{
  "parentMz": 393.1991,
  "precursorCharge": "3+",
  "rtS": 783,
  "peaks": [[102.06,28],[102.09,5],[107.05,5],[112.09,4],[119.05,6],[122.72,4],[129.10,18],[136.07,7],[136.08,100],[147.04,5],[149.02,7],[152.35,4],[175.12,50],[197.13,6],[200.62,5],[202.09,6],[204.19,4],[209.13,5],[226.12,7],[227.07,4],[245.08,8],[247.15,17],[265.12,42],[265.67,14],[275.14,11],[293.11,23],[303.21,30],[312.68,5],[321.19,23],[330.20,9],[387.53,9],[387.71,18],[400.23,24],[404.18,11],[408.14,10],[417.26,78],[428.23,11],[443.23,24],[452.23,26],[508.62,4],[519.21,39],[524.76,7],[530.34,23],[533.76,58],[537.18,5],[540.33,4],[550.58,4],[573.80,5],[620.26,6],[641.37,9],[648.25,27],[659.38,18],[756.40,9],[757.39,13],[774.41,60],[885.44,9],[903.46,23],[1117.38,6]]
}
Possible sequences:
1. [Acetyl]-M[Oxidation]SLEEIKNR [more likely than not, 80%]
Measured neutral mass: 1176.575 Da
Peak labels: 102.06 -> imm. E | 112.09 -> imm. R-NH3 | 175.12 -> y1 | 200.62 -> y3-NH3(2+) | 209.13 -> y3(2+) | 265.67 -> y4(2+) | 321.19 -> y5-H2O(2+) | 330.20 -> y5(2+) | 387.53 -> prec-NH3(3+) | 400.23 -> y3-NH3 | 417.26 -> y3 | 519.21 -> b4 | 530.34 -> y4 | 620.26 -> a5 | 641.37 -> y5-H2O | 648.25 -> b5 | 659.38 -> y5

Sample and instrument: Organisms in this study: Homo sapiens and Mycobacterium tuberculosis H37Rv. Conditions of this sample: material: exhaled breath condensate; extract: total protein, trypsin digest. Digestion enzyme: trypsin. Data were collected on Q Exactive HF-X.